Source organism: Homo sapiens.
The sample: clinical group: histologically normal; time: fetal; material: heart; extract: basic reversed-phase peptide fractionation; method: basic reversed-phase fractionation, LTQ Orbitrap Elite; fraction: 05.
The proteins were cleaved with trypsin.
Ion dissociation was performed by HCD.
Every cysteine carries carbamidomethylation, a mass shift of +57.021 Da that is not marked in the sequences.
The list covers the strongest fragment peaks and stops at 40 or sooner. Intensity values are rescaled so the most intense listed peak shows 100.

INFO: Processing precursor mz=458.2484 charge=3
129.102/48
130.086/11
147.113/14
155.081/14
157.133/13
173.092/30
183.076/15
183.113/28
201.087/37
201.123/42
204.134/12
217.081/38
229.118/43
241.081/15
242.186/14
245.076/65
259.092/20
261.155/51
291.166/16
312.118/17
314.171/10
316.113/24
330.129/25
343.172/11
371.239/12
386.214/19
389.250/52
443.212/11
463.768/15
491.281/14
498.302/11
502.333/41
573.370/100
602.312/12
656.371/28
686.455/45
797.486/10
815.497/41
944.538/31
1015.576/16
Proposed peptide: LDEAEQ[Deamidated]LALKGGK
ID confidence: 0.50
Alternative assignments: LDEAEQ[Deamidated]IALKGGK (0.50)
Neutral mass: 1371.723 Da
Peaks accounted for under the best match: 147.11: y1; 204.13: y2; 261.16: y3; 389.25: y4; 502.33: y5; 573.37: y6; 686.46: y7; 815.50: y8; 944.54: y9; 1015.58: y10; 229.12: b2; 129.10: y1-H2O; 130.09: y1-NH3; 371.24: y4-H2O; 463.77: y9-H2O^2+; 201.12: a2; 173.09: internal EA-CO; 183.08: internal EA-H2O; 201.09: internal EA; 217.08: internal DE-CO; 241.08: internal EQ[Deamidated]-H2O; 242.19: internal LK; 245.08: internal DE; 259.09: internal EQ[Deamidated]; 312.12: internal EAE-H2O; 314.17: internal Q[Deamidated]LA; 316.11: internal DEA; 330.13: internal EAE; 443.21: internal AEQ[Deamidated]L